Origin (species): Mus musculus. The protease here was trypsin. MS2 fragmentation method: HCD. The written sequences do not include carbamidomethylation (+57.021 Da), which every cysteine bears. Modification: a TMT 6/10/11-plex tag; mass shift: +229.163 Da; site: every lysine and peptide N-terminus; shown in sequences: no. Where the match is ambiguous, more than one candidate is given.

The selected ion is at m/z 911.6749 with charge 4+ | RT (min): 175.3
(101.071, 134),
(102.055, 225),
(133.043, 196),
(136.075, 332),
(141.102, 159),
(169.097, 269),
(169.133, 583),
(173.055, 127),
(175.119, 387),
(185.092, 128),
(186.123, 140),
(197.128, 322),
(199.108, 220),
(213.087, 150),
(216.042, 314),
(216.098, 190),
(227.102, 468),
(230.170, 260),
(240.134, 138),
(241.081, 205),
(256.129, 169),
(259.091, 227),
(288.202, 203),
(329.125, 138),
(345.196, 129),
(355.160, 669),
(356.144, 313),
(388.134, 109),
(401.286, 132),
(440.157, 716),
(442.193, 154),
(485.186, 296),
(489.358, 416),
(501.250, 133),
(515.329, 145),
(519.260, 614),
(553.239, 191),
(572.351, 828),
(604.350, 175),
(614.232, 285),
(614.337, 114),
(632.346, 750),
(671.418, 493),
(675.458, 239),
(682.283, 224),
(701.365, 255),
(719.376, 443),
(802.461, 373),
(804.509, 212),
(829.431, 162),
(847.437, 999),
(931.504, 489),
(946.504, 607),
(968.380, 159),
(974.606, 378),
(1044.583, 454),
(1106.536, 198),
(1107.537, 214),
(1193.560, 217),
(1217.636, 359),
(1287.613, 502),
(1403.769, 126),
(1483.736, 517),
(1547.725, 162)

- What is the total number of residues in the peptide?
  30 amino acid residues.

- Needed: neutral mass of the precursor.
  3642.670 Da, i.e. (m/z − 1.00728) × 4.

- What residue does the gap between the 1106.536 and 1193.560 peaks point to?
  The distance between the peaks is 87.024, which fits the residue mass of serine (S), 87.032.

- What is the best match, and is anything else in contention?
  {"DSSLSQVCSPAADPEEEEPVY[Phospho]IEMVGNILR": 0.98}

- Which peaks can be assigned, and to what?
  101.071 immonium Q, 102.055 immonium E, 133.043 immonium C(cam), 136.075 immonium Y, 141.102 int PA-28, 169.097 int PA, 169.133 int PV-28, 175.119 y1, 185.092 int SP, 197.128 int PV, 199.108 int PE-28, 213.087 int DP, 216.042 immonium Y(ph), 216.098 int SQ, 227.102 int PE, 230.170 cleaved tag, 240.134 int PAA, 241.081 int EE-18, 256.129 int SPA, 259.091 int EE, 288.202 y2, 345.196 b1, 355.160 int PAAD, 356.144 int PEE, 388.134 int EEE, 401.286 y3, 440.157 int PVY[Phospho], 485.186 int PEEE, 501.250 b3-18, 515.329 y4, 519.260 b3, 553.239 int PVY[Phospho]I, 572.351 y5, 604.350 a4, 614.232 int PEEEE, 614.337 b4-18, 632.346 b4, 671.418 y6, 682.283 int PVY[Phospho]IE, 701.365 b5-18, 719.376 b5, 802.461 y7, 829.431 b6-18, 847.437 b6, 931.504 y8, 946.504 b7, 1044.583 y9, 1106.536 b8, 1107.537 b8 iso1, 1193.560 b9, 1287.613 y10, 1483.736 y12, 1547.725 b13

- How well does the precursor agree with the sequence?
  By calculation the m/z is 911.6741, which means an error of +0.9 ppm.

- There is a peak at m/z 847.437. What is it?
  At m/z 847.437: b6, corresponding to the first 6 residues (DSSLSQ), charge 1+.

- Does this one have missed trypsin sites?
  Missed sites: 0.